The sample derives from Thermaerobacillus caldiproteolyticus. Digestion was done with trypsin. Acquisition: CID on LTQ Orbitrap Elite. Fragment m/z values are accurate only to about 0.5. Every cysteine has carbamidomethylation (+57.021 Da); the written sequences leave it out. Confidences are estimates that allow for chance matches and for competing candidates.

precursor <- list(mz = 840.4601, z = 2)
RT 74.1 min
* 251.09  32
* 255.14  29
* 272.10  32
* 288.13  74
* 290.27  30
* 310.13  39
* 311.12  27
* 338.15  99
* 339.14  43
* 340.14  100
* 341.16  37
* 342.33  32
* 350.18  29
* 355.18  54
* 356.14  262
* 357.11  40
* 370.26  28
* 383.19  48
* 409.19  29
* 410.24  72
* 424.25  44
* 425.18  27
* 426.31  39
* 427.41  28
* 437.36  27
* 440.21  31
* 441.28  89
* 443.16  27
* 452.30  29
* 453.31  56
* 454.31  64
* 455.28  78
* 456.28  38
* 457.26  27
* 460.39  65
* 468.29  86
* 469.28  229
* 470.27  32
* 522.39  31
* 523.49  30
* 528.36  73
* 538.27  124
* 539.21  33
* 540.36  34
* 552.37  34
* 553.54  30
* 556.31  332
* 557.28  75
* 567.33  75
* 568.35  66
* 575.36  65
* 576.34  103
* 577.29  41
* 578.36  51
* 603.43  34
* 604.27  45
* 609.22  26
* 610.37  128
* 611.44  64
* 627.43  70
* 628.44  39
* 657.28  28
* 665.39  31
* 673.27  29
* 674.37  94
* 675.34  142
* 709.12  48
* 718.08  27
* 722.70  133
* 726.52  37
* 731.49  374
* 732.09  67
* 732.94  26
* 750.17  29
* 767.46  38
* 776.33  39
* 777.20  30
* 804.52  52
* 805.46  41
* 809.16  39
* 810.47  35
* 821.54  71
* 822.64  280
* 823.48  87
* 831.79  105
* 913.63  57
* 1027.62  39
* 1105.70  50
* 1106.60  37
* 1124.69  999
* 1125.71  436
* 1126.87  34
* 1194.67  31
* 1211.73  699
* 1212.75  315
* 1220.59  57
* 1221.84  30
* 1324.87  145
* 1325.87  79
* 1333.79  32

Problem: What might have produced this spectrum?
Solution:
* FAHLSPNAPAVDITVK | firm, 99%

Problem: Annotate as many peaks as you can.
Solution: 1124.69: y11, 1211.73: y12, 1125.71: y11 isotope, 731.49: y14^2+, 556.31: b5, 1212.75: y12 isotope, 356.14: b3, 469.28: b4, 1324.87: y13, 722.70: y14-H2O^2+, 538.27: b5-H2O, 831.79: precursor-H2O^2+, 338.15: b3-H2O, 674.37: y6, 441.28: a4, 468.29: b9^2+, 1325.87: y13 isotope, 528.36: a5, 460.39: y4, 575.36: y5, 913.63: y9, 1220.59: b12, 1105.70: b11, 357.11: b3 isotope, 1027.62: y10, 810.47: a8, 539.21: b5-H2O isotope, 1333.79: b13, 470.27: b4 isotope, 1194.67: y12-NH3

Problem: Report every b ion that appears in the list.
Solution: b3, b4, b5, b9, b11, b12 and b13.

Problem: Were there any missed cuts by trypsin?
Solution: Count: 0.

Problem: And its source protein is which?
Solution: DUF4397 domain-containing protein (HNR31_003279, A0A7W0C0X8), residues 164 to 179.

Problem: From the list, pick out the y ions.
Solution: y4, y5, y6, y9, y10, y11, y12, y13 and y14.